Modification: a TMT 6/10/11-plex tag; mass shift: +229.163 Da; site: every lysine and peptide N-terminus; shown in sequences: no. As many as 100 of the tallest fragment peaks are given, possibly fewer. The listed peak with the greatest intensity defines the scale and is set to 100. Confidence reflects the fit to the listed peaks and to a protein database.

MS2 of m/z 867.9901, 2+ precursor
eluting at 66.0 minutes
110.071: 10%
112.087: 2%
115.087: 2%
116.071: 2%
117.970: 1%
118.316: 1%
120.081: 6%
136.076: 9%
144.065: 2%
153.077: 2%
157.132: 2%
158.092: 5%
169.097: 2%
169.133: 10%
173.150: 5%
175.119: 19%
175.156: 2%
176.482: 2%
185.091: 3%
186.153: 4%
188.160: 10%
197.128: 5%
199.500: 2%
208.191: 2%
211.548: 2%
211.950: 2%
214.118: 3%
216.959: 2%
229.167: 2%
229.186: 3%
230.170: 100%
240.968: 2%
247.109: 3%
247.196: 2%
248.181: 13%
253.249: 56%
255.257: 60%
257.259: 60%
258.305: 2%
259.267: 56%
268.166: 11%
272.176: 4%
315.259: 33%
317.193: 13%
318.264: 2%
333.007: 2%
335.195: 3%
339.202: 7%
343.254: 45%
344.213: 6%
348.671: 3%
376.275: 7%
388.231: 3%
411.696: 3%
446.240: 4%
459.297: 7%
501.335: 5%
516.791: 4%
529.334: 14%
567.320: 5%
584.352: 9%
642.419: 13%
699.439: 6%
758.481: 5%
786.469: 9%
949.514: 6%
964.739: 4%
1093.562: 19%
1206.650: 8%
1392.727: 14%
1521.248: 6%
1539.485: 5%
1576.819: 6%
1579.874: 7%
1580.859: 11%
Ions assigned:
- y1 +R, 175.119
- y3 +AA, 317.193
- y4 +A, 388.231
- y6 +PV, 584.352
- y9 +YTT, 949.514
- y11 +GS, 1093.562
- y12 +L, 1206.650
- y13 +W, 1392.727
- b1 +I, 343.254
- b2 +W, 529.334
- b3 +L, 642.419
- b4 +G, 699.439
- b5 +S, 786.469
- y1-NH3, 158.092
- y6-NH3, 567.320
- a1, 315.259
- a2, 501.335
- a5, 758.481
- internal-AAA, 214.118
- internal-PVA, 268.166
- internal-PVAA, 339.202
- immonium R-NH3, 112.087
- immonium Y, 136.076
- cleaved tag, 230.170
First choice: IWLGSYTTPVAAAR - 99%
Modified residues: only the fixed ones
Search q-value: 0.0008
Protein match: AP2/ERF domain-containing protein (KIW84_051446, A0A9D4WK23)
Protein positions: 59-72
Neutral mass: 1733.966 Da

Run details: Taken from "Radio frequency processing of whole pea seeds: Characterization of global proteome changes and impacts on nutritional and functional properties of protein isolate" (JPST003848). The sample material stems from Lathyrus oleraceus subsp. oleraceus. Recorded for this sample: material: seed protein isolate. The proteins underwent trypsin digestion. The experiment used Q Exactive as its mass spectrometer.